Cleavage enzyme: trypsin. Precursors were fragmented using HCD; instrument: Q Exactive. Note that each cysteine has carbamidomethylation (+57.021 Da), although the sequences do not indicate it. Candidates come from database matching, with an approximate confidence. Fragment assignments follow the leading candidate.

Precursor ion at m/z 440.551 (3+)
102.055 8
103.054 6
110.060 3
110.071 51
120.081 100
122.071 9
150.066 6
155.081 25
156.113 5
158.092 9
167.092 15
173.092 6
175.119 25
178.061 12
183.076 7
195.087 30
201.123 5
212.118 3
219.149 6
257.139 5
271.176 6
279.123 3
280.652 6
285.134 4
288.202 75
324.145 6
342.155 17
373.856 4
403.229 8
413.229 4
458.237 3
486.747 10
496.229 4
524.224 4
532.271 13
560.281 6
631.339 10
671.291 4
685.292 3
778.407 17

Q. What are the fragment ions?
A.
a1 102.055
H immonium 110.071
F immonium 120.081
y1-NH3 158.092
int. GH-CO 167.092
a2 173.092
y1 175.119
b2-H2O 183.076
int. GH 195.087
int. HF-CO 257.139
y2-NH3 271.176
int. HF 285.134
y2 288.202
int. FGH 342.155
y9^3+ 373.856
y3 403.229
y7^2+ 458.237
y8^2+ 486.747
b5-H2O 524.224
y4 532.271
y9^2+ 560.281
y5 631.339
b6-H2O 671.291
y6 778.407

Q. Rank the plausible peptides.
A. EAFGHFVEDLR [0.99]